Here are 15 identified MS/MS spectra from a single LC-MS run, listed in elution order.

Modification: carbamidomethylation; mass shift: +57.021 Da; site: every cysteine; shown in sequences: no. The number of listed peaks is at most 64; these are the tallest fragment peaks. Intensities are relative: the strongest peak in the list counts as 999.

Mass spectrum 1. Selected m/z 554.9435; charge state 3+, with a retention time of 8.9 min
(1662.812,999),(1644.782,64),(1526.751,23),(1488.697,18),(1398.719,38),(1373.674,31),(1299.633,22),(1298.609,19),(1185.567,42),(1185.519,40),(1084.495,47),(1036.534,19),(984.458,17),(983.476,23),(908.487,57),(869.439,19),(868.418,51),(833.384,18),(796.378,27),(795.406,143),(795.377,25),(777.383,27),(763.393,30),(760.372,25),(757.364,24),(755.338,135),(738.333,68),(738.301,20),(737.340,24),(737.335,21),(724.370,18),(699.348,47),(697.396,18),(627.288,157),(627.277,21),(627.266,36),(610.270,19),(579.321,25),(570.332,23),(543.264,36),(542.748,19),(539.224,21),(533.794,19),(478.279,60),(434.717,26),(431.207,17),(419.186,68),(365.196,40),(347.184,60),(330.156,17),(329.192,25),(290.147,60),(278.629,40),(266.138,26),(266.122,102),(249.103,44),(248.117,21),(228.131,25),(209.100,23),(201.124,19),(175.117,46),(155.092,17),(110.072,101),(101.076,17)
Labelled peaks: 175.12 [y1]; 290.15 [y2]; 419.19 [y3]; 278.63 [y4++]; 627.29 [y5]; 755.34 [y6]; 868.42 [y7]; 434.72 [y7++]; 1084.50 [y9]; 542.75 [y9++]; 1185.57 [y10]; 1298.61 [y11]; 699.35 [y12++]; 763.39 [y13++]; 266.12 [b2]; 365.20 [b3]; 478.28 [b4]; 579.32 [b5]; 795.41 [b7]; 908.49 [b8]; 1036.53 [b9]; 1373.67 [b12]; 1488.70 [b13]; 539.22 [y4-NH3]; 610.27 [y5-NH3]; 737.34 [y6-H2O]; 248.12 [b2-H2O]; 249.10 [b2-NH3]; 347.18 [b3-H2O]; 777.38 [b7-H2O]; 1662.81 [p]; 228.13 [internal QV]; 110.07 [imm H]
Likeliest peptide: HQVLTTDIQAHEDR [99%]
PTMs: none; Molecular formula: C69H111N23O25

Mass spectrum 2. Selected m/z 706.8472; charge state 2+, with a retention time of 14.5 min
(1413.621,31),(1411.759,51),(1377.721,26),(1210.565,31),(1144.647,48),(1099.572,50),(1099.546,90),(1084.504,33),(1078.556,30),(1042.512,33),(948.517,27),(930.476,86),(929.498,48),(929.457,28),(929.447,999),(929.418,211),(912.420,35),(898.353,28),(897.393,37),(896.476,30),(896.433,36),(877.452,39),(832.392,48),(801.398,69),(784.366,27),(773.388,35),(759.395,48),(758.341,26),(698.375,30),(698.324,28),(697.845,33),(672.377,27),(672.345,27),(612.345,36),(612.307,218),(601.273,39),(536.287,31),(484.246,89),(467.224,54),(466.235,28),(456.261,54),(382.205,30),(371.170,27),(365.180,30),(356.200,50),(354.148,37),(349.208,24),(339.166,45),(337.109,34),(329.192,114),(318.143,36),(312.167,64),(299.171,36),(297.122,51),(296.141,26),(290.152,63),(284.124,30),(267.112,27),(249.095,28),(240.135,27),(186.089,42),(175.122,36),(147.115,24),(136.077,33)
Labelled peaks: 175.12 [y1]; 329.19 [y3]; 612.31 [y6]; 832.39 [y8]; 929.45 [y9]; 1042.51 [y10]; 1099.55 [y11]; 186.09 [b2]; 371.17 [b4]; 484.25 [b5]; 801.40 [b8]; 1084.50 [b11]; 312.17 [y3-NH3]; 758.34 [y7-NH3]; 912.42 [y9-NH3]; 1210.57 [y12-NH3]; 296.14 [b3-H2O]; 297.12 [b3-NH3]; 466.24 [b5-H2O]; 467.22 [b5-NH3]; 784.37 [b8-NH3]; 773.39 [a8]; 697.85 [p-H2O++]; 698.32 [p-NH3++]; 284.12 [internal PGE]; 299.17 [internal QGL]; 318.14 [internal PGY]; 136.08 [imm Y]
Likeliest peptide: GQQGLPGYPGEPGR [99%]
PTMs: none; Molecular formula: C61H93N19O20

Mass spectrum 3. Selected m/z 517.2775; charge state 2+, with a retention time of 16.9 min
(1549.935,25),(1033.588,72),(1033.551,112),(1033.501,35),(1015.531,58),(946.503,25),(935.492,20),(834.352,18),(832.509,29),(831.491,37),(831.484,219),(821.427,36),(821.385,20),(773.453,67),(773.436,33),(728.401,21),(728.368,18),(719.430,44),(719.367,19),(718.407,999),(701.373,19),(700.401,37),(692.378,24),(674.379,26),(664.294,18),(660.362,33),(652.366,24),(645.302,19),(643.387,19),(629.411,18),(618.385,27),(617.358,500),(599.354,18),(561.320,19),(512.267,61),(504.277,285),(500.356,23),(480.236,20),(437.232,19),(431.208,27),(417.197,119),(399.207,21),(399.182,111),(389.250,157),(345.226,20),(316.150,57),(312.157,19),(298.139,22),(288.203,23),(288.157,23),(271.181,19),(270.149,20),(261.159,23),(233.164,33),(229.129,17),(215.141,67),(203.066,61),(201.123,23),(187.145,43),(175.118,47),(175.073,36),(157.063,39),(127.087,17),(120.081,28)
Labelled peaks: 175.12 [y1]; 288.20 [y2]; 389.25 [y3]; 504.28 [y4]; 617.36 [y5]; 718.41 [y6]; 831.49 [y7]; 203.07 [b2]; 316.15 [b3]; 417.20 [b4]; 645.30 [b6]; 599.35 [y5-H2O]; 700.40 [y6-H2O]; 298.14 [b3-H2O]; 399.18 [b4-H2O]; 512.27 [b5-H2O]; 175.07 [a2]; 288.16 [a3]; 1033.55 [p]; 187.15 [internal IT-CO]; 215.14 [internal IT]
Likeliest peptide: SDITIDTIR [99%]
PTMs: none; Molecular formula: C43H76N12O17; Source protein: Glucose-6-phosphate 1-dehydrogenase (TASK_LOCUS4804, A0A0R3W479)

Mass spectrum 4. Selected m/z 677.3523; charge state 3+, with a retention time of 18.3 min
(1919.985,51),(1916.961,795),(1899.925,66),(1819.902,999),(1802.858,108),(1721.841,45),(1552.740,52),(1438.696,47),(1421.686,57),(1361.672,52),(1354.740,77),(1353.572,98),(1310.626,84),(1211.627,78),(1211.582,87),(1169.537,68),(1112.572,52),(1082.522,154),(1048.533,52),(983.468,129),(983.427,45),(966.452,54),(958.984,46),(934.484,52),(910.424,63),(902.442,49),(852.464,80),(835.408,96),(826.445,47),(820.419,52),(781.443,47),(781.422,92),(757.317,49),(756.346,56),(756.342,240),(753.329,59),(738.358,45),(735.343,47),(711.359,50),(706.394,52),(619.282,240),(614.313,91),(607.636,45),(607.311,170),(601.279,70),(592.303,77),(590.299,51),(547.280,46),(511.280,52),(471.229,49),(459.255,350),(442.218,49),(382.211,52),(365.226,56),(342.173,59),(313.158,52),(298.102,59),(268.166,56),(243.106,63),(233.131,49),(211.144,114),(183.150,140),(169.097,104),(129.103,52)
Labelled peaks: 459.26 [y4]; 619.28 [y5]; 756.35 [y6]; 983.47 [y8]; 1082.52 [y9]; 1211.58 [y10]; 1310.63 [y11]; 1438.70 [y12]; 1552.74 [y13]; 1819.90 [y16]; 607.31 [y16+++]; 1916.96 [y17]; 958.98 [y17++]; 211.14 [b2]; 706.39 [b13++]; 129.10 [y1-H2O]; 601.28 [y5-H2O]; 966.45 [y8-NH3]; 1421.69 [y12-NH3]; 711.36 [y12-NH3++]; 1802.86 [y16-NH3]; 1899.93 [y17-NH3]; 183.15 [a2]; 169.10 [internal PA]; 243.11 [internal NQ]; 268.17 [internal PAV]
Likeliest peptide: IPPAVNQVEVNIHCPNTK [99%]
PTMs: only the fixed ones; Molecular formula: C88H144N26O27S

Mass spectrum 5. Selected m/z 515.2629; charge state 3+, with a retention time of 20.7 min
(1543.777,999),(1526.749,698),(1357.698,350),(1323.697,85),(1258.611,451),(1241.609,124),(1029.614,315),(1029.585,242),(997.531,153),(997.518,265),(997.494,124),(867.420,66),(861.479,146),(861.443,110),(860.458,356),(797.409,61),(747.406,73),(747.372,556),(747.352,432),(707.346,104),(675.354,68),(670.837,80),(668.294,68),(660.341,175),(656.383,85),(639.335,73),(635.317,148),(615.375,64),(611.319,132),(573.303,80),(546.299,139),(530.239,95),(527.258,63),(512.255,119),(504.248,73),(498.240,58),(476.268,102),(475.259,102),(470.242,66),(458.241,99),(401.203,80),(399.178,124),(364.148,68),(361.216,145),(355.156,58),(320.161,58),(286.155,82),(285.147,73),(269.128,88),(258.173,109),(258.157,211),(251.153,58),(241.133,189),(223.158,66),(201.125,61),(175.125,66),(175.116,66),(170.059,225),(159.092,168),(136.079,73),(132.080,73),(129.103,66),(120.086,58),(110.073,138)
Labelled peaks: 175.12 [y1]; 361.22 [y3]; 475.26 [y4]; 546.30 [y5]; 660.34 [y6]; 747.37 [y7]; 860.46 [y8]; 997.52 [y9]; 1258.61 [y11]; 1357.70 [y12]; 286.16 [b2]; 797.41 [b6]; 458.24 [y4-NH3]; 1241.61 [y11-NH3]; 670.84 [y12-NH3++]; 530.24 [b4-NH3]; 867.42 [b7-NH3]; 258.16 [a2]; 1543.78 [p]; 399.18 [internal NFH]; 110.07 [imm H]; 159.09 [imm W]
Likeliest peptide: WVNFHLSNANSVR [99%]
PTMs: none; Molecular formula: C69H102N22O19

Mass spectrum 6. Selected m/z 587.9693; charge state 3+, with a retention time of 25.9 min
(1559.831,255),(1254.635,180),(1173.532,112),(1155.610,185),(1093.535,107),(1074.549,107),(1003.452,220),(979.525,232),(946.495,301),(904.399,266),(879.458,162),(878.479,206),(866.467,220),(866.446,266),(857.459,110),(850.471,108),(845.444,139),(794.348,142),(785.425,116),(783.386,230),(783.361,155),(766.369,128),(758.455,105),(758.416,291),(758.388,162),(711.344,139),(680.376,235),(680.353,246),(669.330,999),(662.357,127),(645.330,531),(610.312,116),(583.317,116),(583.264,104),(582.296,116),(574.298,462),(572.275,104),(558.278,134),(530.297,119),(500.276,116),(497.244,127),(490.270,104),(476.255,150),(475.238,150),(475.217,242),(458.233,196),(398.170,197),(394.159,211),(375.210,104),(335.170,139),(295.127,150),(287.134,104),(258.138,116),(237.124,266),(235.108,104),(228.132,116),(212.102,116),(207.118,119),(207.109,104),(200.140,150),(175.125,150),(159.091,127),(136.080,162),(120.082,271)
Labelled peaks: 458.23 [y4]; 572.28 [y5]; 669.33 [y6]; 335.17 [y6++]; 783.39 [y7]; 1254.64 [y11]; 680.38 [b7]; 866.45 [b8]; 979.53 [b9]; 490.27 [b9++]; 662.36 [b7-H2O]; 582.30 [p-NH3+++]; 159.09 [imm W]
Likeliest peptide: LHSGITAWLNPNPADR [90%]
PTMs: none; Molecular formula: C78H120N24O23; Source protein: BAR domain-containing protein (TASK_LOCUS1592, A0A0R3VVZ9)

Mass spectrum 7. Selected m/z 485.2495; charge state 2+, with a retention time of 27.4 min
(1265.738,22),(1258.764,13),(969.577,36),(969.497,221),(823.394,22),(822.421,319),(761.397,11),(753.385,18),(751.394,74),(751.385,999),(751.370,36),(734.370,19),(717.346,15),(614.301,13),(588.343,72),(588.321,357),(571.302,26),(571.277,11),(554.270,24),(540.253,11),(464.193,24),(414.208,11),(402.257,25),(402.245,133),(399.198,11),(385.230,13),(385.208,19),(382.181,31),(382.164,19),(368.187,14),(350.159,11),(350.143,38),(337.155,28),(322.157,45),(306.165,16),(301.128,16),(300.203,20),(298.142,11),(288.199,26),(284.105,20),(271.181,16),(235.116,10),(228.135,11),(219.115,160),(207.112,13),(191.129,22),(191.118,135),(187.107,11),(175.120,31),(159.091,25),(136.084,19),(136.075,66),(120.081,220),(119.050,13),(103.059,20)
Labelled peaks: 175.12 [y1]; 288.20 [y2]; 402.25 [y3]; 588.32 [y4]; 751.39 [y5]; 822.42 [y6]; 219.12 [b2]; 382.18 [b3]; 271.18 [y2-NH3]; 571.30 [y4-NH3]; 734.37 [y5-NH3]; 191.12 [a2]; 969.50 [p]; 228.14 [internal NL]; 301.13 [internal WN]; 464.19 [internal YWN]; 120.08 [imm F]; 136.08 [imm Y]; 159.09 [imm W]
Likeliest peptide: FAYWNLR [99%]
PTMs: none; Molecular formula: C48H64N12O10; Source protein: glutathione transferase (TcWFU_006193, A0ABR4PZQ4)

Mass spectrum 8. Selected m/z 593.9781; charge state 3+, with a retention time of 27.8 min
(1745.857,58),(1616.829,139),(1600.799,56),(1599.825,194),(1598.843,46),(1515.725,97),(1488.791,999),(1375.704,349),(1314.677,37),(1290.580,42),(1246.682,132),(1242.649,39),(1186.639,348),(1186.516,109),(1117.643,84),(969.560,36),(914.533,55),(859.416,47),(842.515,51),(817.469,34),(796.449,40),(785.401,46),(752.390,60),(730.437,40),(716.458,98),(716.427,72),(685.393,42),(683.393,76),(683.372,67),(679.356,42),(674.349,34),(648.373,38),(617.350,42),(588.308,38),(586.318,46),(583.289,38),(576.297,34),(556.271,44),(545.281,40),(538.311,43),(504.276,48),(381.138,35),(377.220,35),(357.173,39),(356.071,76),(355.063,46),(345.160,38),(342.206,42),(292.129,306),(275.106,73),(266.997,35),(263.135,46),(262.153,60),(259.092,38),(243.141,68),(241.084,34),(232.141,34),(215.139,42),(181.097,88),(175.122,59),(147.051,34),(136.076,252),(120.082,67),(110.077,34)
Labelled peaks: 716.46 [y6]; 1117.64 [y9]; 1246.68 [y10]; 1375.70 [y11]; 1488.79 [y12]; 1616.83 [y13]; 292.13 [b2]; 969.56 [y8-NH3]; 679.36 [y11-H2O++]; 1598.84 [y13-H2O]; 1599.83 [y13-NH3]; 275.11 [b2-NH3]; 377.22 [a3]; 588.31 [p-NH3+++]; 259.09 [internal EE]; 120.08 [imm F]; 136.08 [imm Y]
Likeliest peptide: YQLEEMNRPLFLAR [90%]
PTMs: none; Molecular formula: C80H126N22O22S

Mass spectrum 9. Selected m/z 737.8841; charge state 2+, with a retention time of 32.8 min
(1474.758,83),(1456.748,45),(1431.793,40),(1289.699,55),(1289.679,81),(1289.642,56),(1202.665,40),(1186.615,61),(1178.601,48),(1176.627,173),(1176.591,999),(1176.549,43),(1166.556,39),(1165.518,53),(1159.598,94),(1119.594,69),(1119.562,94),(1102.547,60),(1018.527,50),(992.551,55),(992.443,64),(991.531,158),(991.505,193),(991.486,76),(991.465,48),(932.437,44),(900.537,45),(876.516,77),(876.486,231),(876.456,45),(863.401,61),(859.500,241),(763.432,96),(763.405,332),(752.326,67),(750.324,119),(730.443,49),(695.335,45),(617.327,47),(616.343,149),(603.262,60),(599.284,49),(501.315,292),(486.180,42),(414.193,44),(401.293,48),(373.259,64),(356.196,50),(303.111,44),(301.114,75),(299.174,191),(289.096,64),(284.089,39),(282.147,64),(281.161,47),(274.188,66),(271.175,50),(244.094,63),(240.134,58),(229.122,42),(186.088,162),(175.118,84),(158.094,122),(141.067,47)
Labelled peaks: 175.12 [y1]; 274.19 [y2]; 373.26 [y3]; 501.32 [y4]; 616.34 [y5]; 763.41 [y6]; 876.49 [y7]; 991.53 [y8]; 1119.59 [y9]; 1176.59 [y10]; 1289.68 [y11]; 186.09 [b2]; 299.17 [b3]; 356.20 [b4]; 599.28 [b6]; 1102.55 [y9-NH3]; 281.16 [b3-H2O]; 282.15 [b3-NH3]; 695.34 [b7-NH3]; 158.09 [a2]; 271.18 [a3]; 1474.76 [p]; 244.09 [internal QD]; 301.11 [internal GQD]
Likeliest peptide: NALGQDLFDQVVR [99%]
PTMs: none; Molecular formula: C64H103N19O21

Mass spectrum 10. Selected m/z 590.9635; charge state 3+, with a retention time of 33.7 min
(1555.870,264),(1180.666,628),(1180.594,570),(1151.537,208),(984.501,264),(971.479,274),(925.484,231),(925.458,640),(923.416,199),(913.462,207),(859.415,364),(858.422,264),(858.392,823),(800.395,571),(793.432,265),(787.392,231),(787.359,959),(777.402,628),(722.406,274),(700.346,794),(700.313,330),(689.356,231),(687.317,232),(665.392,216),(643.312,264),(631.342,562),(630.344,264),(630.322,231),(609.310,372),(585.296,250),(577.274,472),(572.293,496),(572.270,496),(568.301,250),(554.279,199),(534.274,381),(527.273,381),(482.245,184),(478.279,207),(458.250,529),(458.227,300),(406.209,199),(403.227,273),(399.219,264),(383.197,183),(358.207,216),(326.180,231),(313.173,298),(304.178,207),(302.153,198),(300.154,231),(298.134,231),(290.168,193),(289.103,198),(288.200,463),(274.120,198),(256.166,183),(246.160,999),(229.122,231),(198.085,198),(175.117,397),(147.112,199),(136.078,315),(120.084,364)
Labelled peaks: 175.12 [y1]; 246.16 [y2]; 458.23 [y4]; 572.27 [y5]; 643.31 [y6]; 700.35 [y7]; 787.36 [y8]; 858.39 [y9]; 971.48 [y10]; 300.15 [b3]; 399.22 [b4]; 527.27 [b5]; 687.32 [b6]; 800.40 [b7]; 913.46 [b8]; 984.50 [b9]; 554.28 [y5-H2O]; 534.27 [y11-NH3++]; 585.30 [p-NH3+++]
Likeliest peptide: ADIVQCLLASGANPDAR [99%]
PTMs: only the fixed ones; Molecular formula: C73H123N23O26S

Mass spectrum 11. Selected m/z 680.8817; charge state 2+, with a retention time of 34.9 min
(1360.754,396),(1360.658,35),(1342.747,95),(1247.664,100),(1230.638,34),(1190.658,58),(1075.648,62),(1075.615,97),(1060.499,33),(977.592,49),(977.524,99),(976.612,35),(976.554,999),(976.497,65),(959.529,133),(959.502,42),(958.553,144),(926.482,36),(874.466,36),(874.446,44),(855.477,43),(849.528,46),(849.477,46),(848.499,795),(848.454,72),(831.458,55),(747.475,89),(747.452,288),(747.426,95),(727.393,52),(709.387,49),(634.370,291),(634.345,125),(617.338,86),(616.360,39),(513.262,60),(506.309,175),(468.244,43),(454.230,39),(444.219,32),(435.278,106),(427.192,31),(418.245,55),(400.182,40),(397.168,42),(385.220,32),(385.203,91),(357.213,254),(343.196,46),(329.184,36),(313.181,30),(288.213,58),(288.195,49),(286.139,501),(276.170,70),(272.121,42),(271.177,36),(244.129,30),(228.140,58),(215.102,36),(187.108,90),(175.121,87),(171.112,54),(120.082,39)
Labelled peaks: 175.12 [y1]; 435.28 [y3]; 506.31 [y4]; 634.37 [y5]; 747.45 [y6]; 848.50 [y7]; 976.55 [y8]; 1075.62 [y9]; 1190.66 [y10]; 1247.66 [y11]; 171.11 [b2]; 286.14 [b3]; 385.20 [b4]; 513.26 [b5]; 727.39 [b7]; 926.48 [b9]; 271.18 [y2-NH3]; 418.25 [y3-NH3]; 617.34 [y5-NH3]; 831.46 [y7-NH3]; 958.55 [y8-H2O]; 959.53 [y8-NH3]; 1230.64 [y11-NH3]; 709.39 [b7-H2O]; 357.21 [a4]; 1360.75 [p]; 187.11 [internal DV-CO]; 215.10 [internal DV]; 272.12 [internal GDV]; 329.18 [internal VQT]; 343.20 [internal QTL]; 400.18 [internal GDVQ]; 120.08 [imm F]
Likeliest peptide: LGDVQTLQAFLR [99%]
PTMs: none; Molecular formula: C61H101N17O18

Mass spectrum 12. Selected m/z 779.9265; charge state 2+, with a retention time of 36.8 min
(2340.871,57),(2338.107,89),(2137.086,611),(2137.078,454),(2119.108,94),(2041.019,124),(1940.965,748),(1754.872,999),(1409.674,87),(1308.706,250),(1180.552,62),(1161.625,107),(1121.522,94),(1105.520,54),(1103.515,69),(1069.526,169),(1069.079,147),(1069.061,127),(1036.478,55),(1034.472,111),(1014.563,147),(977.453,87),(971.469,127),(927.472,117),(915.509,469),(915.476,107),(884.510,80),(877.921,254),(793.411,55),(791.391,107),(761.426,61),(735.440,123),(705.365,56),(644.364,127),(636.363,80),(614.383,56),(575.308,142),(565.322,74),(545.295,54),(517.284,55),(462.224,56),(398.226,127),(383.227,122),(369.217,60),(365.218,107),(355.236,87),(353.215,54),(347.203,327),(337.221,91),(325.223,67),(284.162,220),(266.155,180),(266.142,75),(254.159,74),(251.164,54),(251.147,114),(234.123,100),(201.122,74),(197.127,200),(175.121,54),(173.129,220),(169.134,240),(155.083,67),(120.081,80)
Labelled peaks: 175.12 [y1]; 761.43 [y7]; 915.51 [y9]; 1014.56 [y10]; 1161.63 [y11]; 1308.71 [y12]; 251.15 [b2]; 398.23 [b3]; 545.30 [b4]; 644.36 [b5]; 927.47 [b8-H2O]; 120.08 [imm F]
Likeliest peptide: LHFFVPGFAPLASR [90%]
PTMs: none; Molecular formula: C77H111N19O16

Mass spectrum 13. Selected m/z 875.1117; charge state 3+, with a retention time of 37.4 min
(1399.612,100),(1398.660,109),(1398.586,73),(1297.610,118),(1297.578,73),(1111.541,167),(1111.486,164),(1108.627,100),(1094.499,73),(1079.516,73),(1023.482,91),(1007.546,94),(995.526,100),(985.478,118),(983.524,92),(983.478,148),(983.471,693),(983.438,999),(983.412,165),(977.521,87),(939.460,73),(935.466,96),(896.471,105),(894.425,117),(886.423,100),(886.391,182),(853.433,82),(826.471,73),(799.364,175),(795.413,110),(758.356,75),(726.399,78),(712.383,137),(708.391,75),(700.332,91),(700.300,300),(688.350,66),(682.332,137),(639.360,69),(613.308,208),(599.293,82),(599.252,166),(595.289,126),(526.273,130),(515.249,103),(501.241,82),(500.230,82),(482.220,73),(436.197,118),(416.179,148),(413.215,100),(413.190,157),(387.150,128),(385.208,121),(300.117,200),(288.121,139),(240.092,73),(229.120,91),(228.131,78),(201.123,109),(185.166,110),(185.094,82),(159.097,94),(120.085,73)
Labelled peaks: 436.20 [y3]; 599.25 [y4]; 700.30 [y5]; 799.36 [y6]; 886.42 [y7]; 983.47 [y8]; 1111.54 [y9]; 1297.58 [y11]; 599.29 [b6]; 712.38 [b7]; 1094.50 [y9-NH3]; 1108.63 [b11-H2O]; 185.17 [a2]; 300.12 [internal PSD]; 385.21 [internal PSVT]; 387.15 [internal SPSD]
Likeliest peptide: IVSPSDILSITVTGEQPSVTYTCR [90%]
PTMs: only the fixed ones; Molecular formula: C113H187N29O40S; Source protein: Basement membrane-specific heparan sulfate proteoglycan core protein (TASK_LOCUS6728, A0A0R3W8M7)

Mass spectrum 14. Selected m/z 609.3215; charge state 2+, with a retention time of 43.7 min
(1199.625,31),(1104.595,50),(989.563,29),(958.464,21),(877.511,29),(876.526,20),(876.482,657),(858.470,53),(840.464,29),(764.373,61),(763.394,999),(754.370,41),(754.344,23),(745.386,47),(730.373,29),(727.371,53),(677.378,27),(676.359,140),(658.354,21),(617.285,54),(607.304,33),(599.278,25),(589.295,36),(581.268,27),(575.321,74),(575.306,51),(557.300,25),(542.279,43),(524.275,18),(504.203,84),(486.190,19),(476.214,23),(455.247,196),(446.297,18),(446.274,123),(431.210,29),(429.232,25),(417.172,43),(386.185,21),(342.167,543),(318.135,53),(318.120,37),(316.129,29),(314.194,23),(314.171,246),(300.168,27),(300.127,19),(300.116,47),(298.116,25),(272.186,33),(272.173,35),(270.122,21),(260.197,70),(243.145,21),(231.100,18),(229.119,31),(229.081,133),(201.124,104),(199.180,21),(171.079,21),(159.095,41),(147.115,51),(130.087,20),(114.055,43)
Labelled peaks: 147.12 [y1]; 260.20 [y2]; 446.27 [y3]; 575.32 [y4]; 676.36 [y5]; 763.39 [y6]; 876.48 [y7]; 989.56 [y8]; 1104.60 [y9]; 114.06 [b1]; 229.08 [b2]; 342.17 [b3]; 455.25 [b4]; 542.28 [b5]; 958.46 [b8]; 130.09 [y1-NH3]; 557.30 [y4-H2O]; 658.35 [y5-H2O]; 745.39 [y6-H2O]; 858.47 [y7-H2O]; 524.28 [b5-H2O]; 754.37 [b7-H2O]; 314.17 [a3]; 201.12 [internal LS]; 229.12 [internal DL]; 298.12 [internal EW-H2O]; 316.13 [internal EW]; 429.23 [internal DLLS]; 431.21 [internal LSTE]; 159.10 [imm W]
Likeliest peptide: (+42.01)-ADLLSTEWLK [99%]
PTMs: acetylation on the N-terminus; Molecular formula: C56H88N12O18; Source protein: 14_3_3 domain-containing protein (TASK_LOCUS9414, A0A0R3WEZ7)

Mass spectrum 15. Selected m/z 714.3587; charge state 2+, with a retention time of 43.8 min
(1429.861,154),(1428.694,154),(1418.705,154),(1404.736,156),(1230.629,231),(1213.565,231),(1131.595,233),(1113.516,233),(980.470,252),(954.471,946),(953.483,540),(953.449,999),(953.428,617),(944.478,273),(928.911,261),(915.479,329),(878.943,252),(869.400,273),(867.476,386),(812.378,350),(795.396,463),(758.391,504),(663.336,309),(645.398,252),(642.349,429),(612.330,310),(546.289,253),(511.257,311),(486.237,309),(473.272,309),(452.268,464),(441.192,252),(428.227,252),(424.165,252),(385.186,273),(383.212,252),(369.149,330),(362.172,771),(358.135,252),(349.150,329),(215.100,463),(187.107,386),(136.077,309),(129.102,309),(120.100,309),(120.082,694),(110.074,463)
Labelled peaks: 953.45 [y7]; 215.10 [b2]; 362.17 [b3]; 758.39 [b6]; 187.11 [a2]; 349.15 [internal YNA]; 120.08 [imm F]; 136.08 [imm Y]
Likeliest peptide: DVFIPWYNAFR [90%]
PTMs: none; Molecular formula: C71H94N16O16

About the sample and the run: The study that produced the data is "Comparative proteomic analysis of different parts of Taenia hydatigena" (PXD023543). Origin (species): Taenia hydatigena. The study compares the proteomes of two parts of the larval cyst (Cysticercus tenuicollis) of the canine tapeworm Taenia hydatigena: the scolex (CS) and the cyst without the scolex (CWS). The cysts were collected from the mesentery of slaughtered sheep and profiled by label-free LC-MS/MS, with selected proteins validated by Western blotting. Cyst parts ground in liquid nitrogen with protease inhibitors, centrifuged, filtered; SDS-PAGE, gel bands in-gel digested; nanoLC-MS/MS on LTQ Orbitrap Velos, DDA top 8, HCD; Mascot search against Taenia solium database, iBAQ label-free quantification. The protein sample was treated with trypsin for digestion.